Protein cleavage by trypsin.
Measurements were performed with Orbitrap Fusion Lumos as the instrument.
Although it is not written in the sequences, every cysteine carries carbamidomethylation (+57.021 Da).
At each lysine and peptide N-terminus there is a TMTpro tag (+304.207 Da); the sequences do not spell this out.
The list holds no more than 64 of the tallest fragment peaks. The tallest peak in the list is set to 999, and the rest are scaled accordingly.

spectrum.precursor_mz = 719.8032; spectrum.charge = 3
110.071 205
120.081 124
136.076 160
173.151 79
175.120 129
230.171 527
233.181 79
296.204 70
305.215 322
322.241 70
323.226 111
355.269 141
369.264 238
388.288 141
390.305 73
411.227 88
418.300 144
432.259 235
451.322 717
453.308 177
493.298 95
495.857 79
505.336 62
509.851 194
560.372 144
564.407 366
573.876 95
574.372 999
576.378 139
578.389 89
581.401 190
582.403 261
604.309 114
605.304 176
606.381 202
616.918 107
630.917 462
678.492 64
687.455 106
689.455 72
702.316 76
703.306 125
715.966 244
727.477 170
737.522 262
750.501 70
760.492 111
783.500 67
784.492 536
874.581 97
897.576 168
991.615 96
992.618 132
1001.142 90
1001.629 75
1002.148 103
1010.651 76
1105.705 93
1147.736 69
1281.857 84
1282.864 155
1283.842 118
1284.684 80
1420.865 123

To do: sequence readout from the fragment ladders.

The precursor m/z of 719.8032 at charge 3+ translates to a neutral mass of 2156.388 Da.

y ions in order from the C-terminus, measured from water plus a proton (19.018):
y1 451.322: +432.304 = K(+304.21)
y2 564.407: +113.085 = L/I
y3 727.477: +163.070 = Y
y4 784.492: +57.015 = G
y5 897.576: +113.084 = L/I
y6 1010.651: +113.075 = L/I
y? 1420.865: +410.214 = an unread stretch
Subtract the last y ion from the whole peptide (MH+): 736.53 = K(+304.21) with the terminal +304.21

b series | from N-terminus | start H+ (1.007):
b1 737.522: +736.515 = K(+304.21) with the terminal +304.21
b? 1147.736: +410.214 = an unread stretch

The steps fix K{410.214}LLGYLK, where a mass stands for residues that they leave open. L is written for L/I.

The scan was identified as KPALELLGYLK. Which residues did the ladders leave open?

PALE weighs 410.217, for the gap of 410.214.
Whole peptide: calculated 2156.375 Da, measured 2156.388.

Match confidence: secure, 99%
Peaks accounted for: imm. Y = 136.076; cleaved tag = 305.215; b1++ = 369.264; int. PALE = 411.227; y1 = 451.322; b3++ = 453.308; b4++ = 509.851; y2 = 564.407; b5++ = 574.372; b6++ = 630.917; b7++ = 687.455; b8++ = 715.966; y3 = 727.477; b1 = 737.522; y4 = 784.492; y5 = 897.576; y6 = 1010.651; b5 = 1147.736; y10 = 1420.865